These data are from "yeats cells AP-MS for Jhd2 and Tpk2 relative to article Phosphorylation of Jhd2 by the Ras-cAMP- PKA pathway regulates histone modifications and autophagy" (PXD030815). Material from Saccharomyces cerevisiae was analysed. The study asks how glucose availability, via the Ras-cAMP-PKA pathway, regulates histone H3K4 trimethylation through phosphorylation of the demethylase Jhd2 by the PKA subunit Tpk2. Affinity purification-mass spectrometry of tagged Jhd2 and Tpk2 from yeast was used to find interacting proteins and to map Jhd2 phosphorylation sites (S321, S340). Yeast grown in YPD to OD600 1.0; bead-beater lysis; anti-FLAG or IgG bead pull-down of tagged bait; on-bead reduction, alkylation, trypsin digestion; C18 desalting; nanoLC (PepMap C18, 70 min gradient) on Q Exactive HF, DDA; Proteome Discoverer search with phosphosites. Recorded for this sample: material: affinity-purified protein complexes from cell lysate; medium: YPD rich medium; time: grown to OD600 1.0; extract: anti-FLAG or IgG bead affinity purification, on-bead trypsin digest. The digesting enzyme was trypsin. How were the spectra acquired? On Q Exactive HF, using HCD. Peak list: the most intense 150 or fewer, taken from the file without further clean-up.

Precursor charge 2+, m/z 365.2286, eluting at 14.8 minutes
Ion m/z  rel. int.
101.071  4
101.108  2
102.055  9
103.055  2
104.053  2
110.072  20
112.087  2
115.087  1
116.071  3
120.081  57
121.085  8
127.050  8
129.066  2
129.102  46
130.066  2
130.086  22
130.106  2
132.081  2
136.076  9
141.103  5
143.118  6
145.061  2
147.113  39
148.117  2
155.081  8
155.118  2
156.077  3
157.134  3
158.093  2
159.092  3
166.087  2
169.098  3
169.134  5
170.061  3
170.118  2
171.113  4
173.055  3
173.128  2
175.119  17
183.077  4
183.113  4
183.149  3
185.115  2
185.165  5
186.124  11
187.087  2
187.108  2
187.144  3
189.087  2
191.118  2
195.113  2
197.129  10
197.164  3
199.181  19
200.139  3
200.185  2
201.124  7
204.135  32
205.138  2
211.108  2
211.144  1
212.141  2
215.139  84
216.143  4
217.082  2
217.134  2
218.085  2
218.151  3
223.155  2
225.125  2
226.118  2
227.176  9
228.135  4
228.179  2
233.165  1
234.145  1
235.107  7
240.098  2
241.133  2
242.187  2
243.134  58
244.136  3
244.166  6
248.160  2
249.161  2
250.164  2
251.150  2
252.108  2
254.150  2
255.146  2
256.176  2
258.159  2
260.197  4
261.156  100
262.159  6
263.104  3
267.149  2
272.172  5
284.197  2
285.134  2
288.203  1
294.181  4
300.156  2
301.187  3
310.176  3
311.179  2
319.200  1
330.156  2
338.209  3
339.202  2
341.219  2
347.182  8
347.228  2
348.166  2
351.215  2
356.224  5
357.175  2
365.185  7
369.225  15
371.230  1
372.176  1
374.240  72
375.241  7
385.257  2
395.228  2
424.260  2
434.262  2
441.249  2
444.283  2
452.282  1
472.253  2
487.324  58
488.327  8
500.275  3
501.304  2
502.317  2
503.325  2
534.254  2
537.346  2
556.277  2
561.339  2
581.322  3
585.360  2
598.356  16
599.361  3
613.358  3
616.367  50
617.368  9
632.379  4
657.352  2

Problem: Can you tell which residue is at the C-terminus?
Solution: Lysine, symbol K.

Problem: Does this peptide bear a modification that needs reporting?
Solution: No, none.

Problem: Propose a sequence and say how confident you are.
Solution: IEILGGK, confident, 99%

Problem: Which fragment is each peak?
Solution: immonium K 101.108; immonium E 102.055; y_1-H2O 129.102; y_1-NH3 130.086; y_1-H2O M+1 130.106; internal-LG-CO 143.118; y_1 147.113; y_1 M+1 148.117; internal-LG 171.113; y_2-H2O 186.124; y_2-NH3 187.108; internal-IL-CO 199.181; internal-IL-CO M+1 200.185; y_2 204.135; y_2 M+1 205.138; a_2 215.139; a_2 M+1 216.143; b_2-H2O 225.125; internal-IL 227.176; internal-LGG 228.135; internal-IL M+1 228.179; b_2 243.134; b_2 M+1 244.136; y_5++ 244.166; y_3 261.156; y_3 M+1 262.159; internal-ILG 284.197; b_3-H2O 338.209; internal-ILGG 341.219; y_4 374.240; y_4 M+1 375.241; y_5 487.324; y_5 M+1 488.327; y_6-H2O 598.356; y_6-H2O M+1 599.361; y_6 616.367; y_6 M+1 617.368

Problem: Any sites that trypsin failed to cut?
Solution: Zero missed sites.

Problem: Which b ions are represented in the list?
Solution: b2.

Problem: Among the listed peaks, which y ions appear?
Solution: y1, y2, y3, y4, y5 and y6.

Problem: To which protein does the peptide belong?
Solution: Fumarate hydratase, mitochondrial (FUM1, P08417), residues 141 to 147.